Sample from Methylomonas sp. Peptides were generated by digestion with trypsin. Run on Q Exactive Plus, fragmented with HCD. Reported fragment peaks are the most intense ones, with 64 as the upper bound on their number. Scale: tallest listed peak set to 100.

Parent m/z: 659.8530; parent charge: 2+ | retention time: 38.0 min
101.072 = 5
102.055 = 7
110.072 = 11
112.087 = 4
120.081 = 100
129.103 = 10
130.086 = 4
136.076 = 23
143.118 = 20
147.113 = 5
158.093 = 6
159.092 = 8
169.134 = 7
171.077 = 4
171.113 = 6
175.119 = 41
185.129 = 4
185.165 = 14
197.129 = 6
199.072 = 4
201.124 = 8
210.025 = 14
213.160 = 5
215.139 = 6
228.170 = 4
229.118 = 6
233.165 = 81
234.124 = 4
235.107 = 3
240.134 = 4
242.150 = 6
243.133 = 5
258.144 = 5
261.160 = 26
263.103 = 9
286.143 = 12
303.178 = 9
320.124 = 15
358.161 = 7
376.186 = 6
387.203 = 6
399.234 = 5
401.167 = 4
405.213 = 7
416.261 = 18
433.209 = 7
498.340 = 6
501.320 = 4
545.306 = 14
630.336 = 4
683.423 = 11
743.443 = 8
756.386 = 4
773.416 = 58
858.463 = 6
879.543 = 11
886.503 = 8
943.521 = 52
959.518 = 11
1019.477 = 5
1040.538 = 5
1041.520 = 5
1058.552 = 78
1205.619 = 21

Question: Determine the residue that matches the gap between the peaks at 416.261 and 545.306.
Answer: That is a gap of 129.045, so it matches glutamate (E) (residue mass 129.043).

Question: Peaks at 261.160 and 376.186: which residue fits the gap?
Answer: The residue mass of aspartate (D) is 115.027, which matches the gap of 115.026.

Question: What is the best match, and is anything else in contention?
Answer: IFDGIDLEIQR
Match probability: 0.99

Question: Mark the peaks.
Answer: 101.072: immonium Q, 102.055: immonium E, 112.087: immonium R-NH3, 120.081: immonium F, 143.118: int(GI-CO), 158.093: y1-NH3, 171.113: int(GI), 175.119: y1, 201.124: int(ID-CO), 215.139: int(LE-CO), 229.118: int(ID), 233.165: a2, 235.107: int(FD-CO), 242.150: int(IQ), 243.133: int(LE), 261.160: b2, 263.103: int(FD), 303.178: y2, 320.124: int(FDG), 358.161: int(DLE), 376.186: b3, 399.234: y3-NH3, 401.167: int(DGID), 405.213: a4, 416.261: y3, 433.209: b4, 545.306: y4, 756.386: b7-H2O, 773.416: y6, 886.503: y7, 943.521: y8, 1040.538: y9-H2O, 1041.520: y9-NH3, 1058.552: y9, 1205.619: y10

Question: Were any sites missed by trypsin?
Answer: No site was missed.

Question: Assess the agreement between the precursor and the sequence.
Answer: We calculate m/z 659.8537, so the error is -1.1 ppm.

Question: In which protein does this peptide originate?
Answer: ABC transporter ATP-binding protein (A1356_00140, A0A177PFL2, Methylomonas koyamae), residues 26 to 36.